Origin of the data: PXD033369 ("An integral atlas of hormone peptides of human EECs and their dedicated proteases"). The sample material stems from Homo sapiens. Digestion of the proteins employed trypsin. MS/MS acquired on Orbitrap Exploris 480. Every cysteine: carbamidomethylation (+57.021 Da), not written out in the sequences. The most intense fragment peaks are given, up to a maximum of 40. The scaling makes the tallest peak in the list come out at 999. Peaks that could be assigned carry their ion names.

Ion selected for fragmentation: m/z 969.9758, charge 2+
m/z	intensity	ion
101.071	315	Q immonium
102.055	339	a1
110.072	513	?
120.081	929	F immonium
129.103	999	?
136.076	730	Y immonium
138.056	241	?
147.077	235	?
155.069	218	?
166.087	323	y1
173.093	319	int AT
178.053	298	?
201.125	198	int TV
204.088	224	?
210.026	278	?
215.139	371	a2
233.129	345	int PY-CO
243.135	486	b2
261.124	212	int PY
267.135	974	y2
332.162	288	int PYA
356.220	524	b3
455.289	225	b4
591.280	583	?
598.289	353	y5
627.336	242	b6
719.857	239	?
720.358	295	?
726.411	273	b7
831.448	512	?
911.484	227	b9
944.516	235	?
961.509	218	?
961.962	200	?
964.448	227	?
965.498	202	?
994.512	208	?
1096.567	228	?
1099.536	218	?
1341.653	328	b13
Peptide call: EILVGDVGQTVDDPYATF
ID confidence: 99%
Mods: none
Elemental formula: C87H131N19O31
Theoretical neutral mass: 1937.9258 Da
Explained intensity: 56%
Cleavages seen: 9 of 17
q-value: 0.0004
From protein: Cofilin-1 (CFL1, P23528)
Residues: 54-71
Protein's organism: Homo sapiens
Observed mass: 1937.937 Da
Cleavage: one end was not made by the enzyme
Stretches of unproven order: E1-I2, G5-D6, G8-Q9, T10-D13, P14-A16